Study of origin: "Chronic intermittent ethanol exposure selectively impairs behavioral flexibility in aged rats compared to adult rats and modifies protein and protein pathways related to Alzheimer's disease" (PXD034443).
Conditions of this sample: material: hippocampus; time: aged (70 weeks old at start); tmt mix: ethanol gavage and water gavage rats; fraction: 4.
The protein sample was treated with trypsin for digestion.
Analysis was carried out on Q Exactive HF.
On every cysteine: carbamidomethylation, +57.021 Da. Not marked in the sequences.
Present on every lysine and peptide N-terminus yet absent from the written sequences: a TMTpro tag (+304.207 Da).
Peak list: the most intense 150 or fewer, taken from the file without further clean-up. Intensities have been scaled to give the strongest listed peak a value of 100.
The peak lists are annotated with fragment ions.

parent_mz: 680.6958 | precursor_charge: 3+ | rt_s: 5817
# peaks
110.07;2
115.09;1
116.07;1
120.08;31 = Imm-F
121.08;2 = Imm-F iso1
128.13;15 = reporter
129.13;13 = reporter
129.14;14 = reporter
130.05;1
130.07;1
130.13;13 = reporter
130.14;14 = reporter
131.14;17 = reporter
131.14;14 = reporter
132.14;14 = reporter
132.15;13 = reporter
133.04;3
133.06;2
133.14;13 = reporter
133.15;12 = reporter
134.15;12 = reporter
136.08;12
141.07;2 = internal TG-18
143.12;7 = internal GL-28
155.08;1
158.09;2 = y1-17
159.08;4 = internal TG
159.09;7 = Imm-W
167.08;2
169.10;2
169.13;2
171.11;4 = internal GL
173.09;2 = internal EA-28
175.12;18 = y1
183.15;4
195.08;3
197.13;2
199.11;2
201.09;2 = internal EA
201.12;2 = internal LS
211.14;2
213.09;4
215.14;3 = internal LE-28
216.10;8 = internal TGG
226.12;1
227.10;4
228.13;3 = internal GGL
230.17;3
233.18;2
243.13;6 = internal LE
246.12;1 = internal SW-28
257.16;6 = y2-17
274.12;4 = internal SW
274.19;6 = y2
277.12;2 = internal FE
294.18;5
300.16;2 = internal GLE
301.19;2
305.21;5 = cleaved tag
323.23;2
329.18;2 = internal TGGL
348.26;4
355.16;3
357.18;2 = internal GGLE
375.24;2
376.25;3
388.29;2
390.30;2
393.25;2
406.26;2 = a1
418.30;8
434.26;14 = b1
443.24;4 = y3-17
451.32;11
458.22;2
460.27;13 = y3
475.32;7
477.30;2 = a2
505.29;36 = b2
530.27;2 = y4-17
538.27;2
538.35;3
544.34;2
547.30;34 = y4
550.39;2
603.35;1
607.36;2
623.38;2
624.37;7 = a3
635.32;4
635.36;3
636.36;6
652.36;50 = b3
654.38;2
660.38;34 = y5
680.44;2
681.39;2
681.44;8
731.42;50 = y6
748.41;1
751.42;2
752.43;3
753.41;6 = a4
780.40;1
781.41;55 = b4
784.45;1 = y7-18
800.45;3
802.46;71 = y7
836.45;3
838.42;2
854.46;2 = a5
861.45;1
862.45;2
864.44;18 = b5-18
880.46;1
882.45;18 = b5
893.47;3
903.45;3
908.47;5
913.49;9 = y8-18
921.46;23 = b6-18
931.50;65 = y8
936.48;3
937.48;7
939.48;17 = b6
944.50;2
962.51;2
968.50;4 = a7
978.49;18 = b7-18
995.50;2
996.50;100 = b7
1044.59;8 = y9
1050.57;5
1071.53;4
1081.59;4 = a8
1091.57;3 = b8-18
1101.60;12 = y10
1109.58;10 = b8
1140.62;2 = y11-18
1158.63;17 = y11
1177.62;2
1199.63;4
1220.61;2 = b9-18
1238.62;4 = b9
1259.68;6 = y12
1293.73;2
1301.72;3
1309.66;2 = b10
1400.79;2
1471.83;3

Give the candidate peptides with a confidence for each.
- EAFETGGLEAALSWVR (confident)

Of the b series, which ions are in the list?
b1, b2, b3, b4, b5, b6, b7, b8, b9 and b10.

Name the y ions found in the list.
y1, y2, y3, y4, y5, y6, y7, y8, y9, y10, y11 and y12.

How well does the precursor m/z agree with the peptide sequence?
Referenced to the computed m/z of 680.6956, the error is +0.4 ppm.